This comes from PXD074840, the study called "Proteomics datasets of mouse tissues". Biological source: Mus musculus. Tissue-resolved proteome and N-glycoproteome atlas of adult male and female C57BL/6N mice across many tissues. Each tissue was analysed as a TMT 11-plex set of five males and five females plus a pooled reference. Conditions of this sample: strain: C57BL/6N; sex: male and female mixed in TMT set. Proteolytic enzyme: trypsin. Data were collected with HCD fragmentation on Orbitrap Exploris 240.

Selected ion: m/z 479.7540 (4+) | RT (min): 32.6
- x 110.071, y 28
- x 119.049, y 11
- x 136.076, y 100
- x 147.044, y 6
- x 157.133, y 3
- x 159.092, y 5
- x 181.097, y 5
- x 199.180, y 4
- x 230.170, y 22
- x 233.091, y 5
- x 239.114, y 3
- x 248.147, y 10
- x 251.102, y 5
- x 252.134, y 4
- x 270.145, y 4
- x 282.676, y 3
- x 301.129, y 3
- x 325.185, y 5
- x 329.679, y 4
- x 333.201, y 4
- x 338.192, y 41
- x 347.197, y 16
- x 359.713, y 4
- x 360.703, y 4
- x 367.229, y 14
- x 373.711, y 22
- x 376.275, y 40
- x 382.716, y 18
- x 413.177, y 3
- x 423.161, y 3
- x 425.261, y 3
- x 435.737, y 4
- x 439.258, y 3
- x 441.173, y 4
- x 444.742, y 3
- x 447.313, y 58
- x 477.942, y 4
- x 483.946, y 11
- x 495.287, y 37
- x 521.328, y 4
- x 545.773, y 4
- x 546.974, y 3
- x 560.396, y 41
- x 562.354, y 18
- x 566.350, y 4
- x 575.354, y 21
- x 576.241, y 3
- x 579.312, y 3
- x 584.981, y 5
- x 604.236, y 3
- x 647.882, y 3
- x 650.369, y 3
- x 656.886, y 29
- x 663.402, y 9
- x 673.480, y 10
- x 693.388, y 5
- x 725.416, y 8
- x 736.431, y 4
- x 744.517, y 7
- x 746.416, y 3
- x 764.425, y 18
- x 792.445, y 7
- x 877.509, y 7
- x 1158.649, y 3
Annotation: 376.275 -> y1 +K(tmt); 562.354 -> y2 +W; 663.402 -> y3 +T; 792.445 -> y4 +E; 575.354 -> y5^2 +K(tmt); 656.886 -> y6^2 +Y; 725.416 -> y7^2 +H; 483.946 -> y7^3; 584.981 -> y10^3 +DST; 604.236 -> b5; 566.350 -> y5-18^2; 647.882 -> y6-18^2; 251.102 -> a2; 576.241 -> a5; 441.173 -> int DSTH; 650.369 -> int YK(tmt)E; 110.071 -> immonium H; 136.076 -> immonium Y; 159.092 -> immonium W; 230.170 -> cleaved tag
Possible sequences: {"YDSTHYK(tmt)ETWK(tmt)": "98%"}
Precursor error: -0.7 ppm; Backbone bonds with an ion: 8 of 10; Protein's organism: Mus musculus; Precursor neutral mass: 1914.987 Da; Stretches of unproven order: D2-T4